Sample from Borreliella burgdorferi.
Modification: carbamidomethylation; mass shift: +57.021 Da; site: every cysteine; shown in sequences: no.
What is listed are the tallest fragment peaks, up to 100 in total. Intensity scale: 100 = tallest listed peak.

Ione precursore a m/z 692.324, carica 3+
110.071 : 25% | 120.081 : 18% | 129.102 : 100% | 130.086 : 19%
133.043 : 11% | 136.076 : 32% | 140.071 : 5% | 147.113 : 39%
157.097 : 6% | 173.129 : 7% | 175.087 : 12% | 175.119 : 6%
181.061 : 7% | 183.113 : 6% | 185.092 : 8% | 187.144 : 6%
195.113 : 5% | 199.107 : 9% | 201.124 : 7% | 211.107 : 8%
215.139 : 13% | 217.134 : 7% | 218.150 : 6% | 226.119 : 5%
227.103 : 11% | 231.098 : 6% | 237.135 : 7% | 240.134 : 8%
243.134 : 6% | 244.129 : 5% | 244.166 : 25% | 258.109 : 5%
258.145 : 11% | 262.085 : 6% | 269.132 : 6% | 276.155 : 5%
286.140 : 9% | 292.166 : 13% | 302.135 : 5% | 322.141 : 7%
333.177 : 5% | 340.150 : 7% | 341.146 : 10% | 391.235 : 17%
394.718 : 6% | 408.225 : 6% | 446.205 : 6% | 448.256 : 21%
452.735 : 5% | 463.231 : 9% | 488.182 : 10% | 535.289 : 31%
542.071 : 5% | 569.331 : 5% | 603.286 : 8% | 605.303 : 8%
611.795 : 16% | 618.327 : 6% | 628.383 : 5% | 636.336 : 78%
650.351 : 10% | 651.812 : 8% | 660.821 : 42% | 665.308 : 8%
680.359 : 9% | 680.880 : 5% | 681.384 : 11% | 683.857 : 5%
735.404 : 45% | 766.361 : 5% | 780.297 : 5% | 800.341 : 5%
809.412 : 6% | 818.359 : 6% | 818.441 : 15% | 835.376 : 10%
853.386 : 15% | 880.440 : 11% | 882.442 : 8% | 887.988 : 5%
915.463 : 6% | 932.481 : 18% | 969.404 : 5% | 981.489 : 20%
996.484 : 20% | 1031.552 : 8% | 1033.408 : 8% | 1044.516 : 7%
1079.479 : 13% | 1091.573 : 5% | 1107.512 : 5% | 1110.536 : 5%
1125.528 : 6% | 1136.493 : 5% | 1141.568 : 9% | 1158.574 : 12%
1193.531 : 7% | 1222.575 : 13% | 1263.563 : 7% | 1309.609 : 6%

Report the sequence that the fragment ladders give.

Precursor at m/z 692.324 and 3+, hence neutral mass 2073.950 Da.

y ladder, starting at 19.018 for water plus a proton, read from the C-terminus:
y1 147.113: +128.095 = K
y3 391.235: +244.122 = a gap consistent with F + P, or L/I + M
y4 448.256: +57.021 = G
y5 535.289: +87.033 = S
y6 636.336: +101.047 = T
y7 735.404: +99.068 = V
y8 882.442: +147.038 = M(+15.99)
y9 996.484: +114.042 = N
y10 1125.528: +129.044 = E
y11 1222.575: +97.047 = P
y12 1309.609: +87.034 = S
MH+ minus the last y ion: 765.35 = a gap, not read here

b ions, from the N-terminus, starting at a proton (1.007):
b2 292.166: +291.159 = a gap consistent with K + Y
b4 463.231: +171.065 = a gap consistent with G + N
b? 665.308: +202.077 = a gap consistent with A + M, or D + S, or T + T
b? 766.361: +101.053 = T
b? 853.386: +87.025 = S
b? 1079.479: +226.093 = a gap consistent with E + P
b? 1193.531: +114.052 = N

Putting the steps together: [291.159 Da][171.065 Da][202.077 Da]TSPENM(ox)VTSG[244.122 Da]K. This is not a full sequence.

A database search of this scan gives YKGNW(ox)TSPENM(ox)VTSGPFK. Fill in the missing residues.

291.159 = YK (calculated 291.158)
171.065 = GN (calculated 171.064)
202.077 = W(ox) (calculated 202.074)
244.122 = PF (calculated 244.121)
The peptide's calculated mass is 2073.947 Da.

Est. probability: 99%
What each peak is:
y1-H2O 129.10
y6 636.34
y7 735.40
y1 147.11
imm. Y 136.08
y5 535.29
y4 448.26
y9 996.48
y1-NH3 130.09
imm. F 120.08
y9-CH4SO 932.48
y3 391.24
y11++ 611.80
b7 853.39
y8-CH4SO 818.44
b2 292.17
b9 1079.48
y11 1222.58
y11-CH4SO 1158.57
internal-PEN 341.15
internal-PENM(ox) 488.18
b7-H2O 835.38
b4 463.23
internal-TSP 286.14
y11-NH3++ 603.29
b5 665.31
y8 882.44
b10 1193.53
y10 1125.53
y12 1309.61
y6-H2O 618.33
b4-NH3 446.21
y10-H2O 1107.51
b6 766.36